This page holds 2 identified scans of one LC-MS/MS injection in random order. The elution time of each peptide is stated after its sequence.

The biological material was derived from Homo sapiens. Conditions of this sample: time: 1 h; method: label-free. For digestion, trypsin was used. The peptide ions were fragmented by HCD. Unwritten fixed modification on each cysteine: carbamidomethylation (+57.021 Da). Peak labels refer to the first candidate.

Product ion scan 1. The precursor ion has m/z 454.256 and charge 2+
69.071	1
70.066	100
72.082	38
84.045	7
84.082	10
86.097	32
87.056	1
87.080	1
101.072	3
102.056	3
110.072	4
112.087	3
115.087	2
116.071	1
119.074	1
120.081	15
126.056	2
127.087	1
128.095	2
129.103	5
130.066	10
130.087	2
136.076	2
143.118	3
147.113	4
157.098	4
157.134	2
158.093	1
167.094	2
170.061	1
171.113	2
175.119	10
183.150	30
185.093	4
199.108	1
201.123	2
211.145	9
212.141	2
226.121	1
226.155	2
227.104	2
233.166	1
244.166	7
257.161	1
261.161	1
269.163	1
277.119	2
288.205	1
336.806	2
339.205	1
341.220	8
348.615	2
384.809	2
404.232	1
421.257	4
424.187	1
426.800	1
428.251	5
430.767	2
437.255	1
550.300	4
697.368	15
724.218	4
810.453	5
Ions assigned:
175.119,y1 +R
421.257,y3 +FV
550.300,y4 +E
697.368,y5 +F
810.453,y6 +L
211.145,b2 +PL
158.093,y1-NH3
257.161,y2-NH3
404.232,y3-NH3
183.150,a2
233.166,int. LF-CO
261.161,int. LF
277.119,int. FE
424.187,int. FEF
70.066,P immonium
72.082,V immonium
84.045,E-H2O immonium
86.097,L/I immonium
102.056,E immonium
112.087,R-NH3 immonium
120.081,F immonium
Proposed peptide: PLFEFVR 98%
Retention time: 72.9 min

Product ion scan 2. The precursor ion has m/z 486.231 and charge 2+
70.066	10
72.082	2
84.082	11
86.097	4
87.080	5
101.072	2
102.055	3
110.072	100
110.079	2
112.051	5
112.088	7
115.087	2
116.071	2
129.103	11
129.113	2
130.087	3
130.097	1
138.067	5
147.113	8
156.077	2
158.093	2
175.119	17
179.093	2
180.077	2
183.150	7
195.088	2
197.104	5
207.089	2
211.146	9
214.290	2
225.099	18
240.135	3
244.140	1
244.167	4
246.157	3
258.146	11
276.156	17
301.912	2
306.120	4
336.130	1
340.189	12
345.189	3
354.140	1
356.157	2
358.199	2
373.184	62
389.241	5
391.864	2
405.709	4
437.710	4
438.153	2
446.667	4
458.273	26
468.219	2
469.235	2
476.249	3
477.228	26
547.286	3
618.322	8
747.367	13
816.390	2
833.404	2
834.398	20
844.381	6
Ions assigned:
175.119,y1 +R
476.249,y4 +TAQ[Deamidated]
547.286,y5 +A
618.322,y6 +A
747.367,y7 +E
834.398,y8 +S
225.099,b2 +HS
354.140,b3 +E
158.093,y1-NH3
816.390,y8-H2O
207.089,b2-H2O
336.130,b3-H2O
197.104,a2
477.228,precursor-H2O²⁺
102.055,E immonium
110.072,H immonium
112.088,R-NH3 immonium
129.113,R immonium
Proposed peptide: HSEAATAQ[Deamidated]R 98%
Retention time: 5.4 min